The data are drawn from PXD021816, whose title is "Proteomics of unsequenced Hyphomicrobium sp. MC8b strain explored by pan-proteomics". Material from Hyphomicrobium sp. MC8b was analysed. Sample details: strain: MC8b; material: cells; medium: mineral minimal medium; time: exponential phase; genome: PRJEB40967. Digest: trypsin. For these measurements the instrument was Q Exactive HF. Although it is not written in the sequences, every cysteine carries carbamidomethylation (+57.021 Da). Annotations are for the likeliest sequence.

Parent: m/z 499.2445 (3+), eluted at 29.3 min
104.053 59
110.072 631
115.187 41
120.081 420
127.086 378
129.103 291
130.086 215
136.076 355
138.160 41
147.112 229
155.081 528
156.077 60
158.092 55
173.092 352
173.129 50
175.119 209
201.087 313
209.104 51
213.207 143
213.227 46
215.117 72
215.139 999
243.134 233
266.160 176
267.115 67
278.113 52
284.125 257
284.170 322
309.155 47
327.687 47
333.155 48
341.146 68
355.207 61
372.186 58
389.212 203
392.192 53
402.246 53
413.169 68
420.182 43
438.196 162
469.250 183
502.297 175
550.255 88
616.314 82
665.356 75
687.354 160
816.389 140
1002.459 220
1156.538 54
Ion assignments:
110.072 → imm(H)
120.081 → imm(F)
127.086 → PG-CO internal
129.103 → y1-H2O
130.086 → y1-NH3
147.112 → y1
155.081 → PG internal
173.092 → EA-CO internal
201.087 → EA internal
209.104 → AH internal
215.139 → a2
243.134 → b2
266.160 → y2-H2O
284.125 → EPG internal
284.170 → y2
309.155 → PGPG internal
333.155 → AFN internal
341.146 → GPGE internal
355.207 → y3
438.196 → PGPGE internal
469.250 → y4
550.255 → y10 2+
616.314 → y5
687.354 → y6
816.389 → y7
1002.459 → y9
1156.538 → y11
Putative IDs:
- IEPGPGEEAFNAHK, probability 99%
Mods: none
Chemical formula: C66H98N18O22
Calculated mass: 1494.7103 Da
Bonds covered: 11 of 13
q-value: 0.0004
Precursor neutral mass: 1494.712 Da
Residues whose order the peaks leave open: I1-E2, G6-E7